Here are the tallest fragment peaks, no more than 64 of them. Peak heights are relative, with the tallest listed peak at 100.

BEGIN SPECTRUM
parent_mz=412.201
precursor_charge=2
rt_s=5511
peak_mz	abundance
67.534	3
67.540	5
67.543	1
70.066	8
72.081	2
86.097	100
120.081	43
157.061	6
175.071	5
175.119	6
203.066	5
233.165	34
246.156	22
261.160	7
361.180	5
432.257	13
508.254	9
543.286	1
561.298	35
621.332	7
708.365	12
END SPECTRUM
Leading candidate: SDLFDAR
How sure: 0.99
Molecular formula: C35H54N10O13
Explained intensity: 74%
Bond coverage: 5 of 6
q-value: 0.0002
Organism: Pseudomonas putida
Precursor neutral mass: 822.387 Da
Residues whose order the peaks leave open: S1-D2
Marked peaks: 86.097 -> imm(L/I) | 120.081 -> imm(F) | 233.165 -> internal-LF-CO | 246.156 -> y2 | 508.254 -> y4 | 261.160 -> internal-LF | 621.332 -> y5 | 175.119 -> y1 | 203.066 -> b2 | 361.180 -> y3 | 175.071 -> a2

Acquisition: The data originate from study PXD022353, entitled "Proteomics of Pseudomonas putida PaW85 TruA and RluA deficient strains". The sample was taken from Pseudomonas putida KT2440. Experimental condition: strain: PaW85 (KT2440 isogenic); material: whole cells; genotype: truA deletion; medium: M9 glucose + casamino acids; time: mid-log phase. Proteolysis: trypsin. Measured on LTQ Orbitrap XL.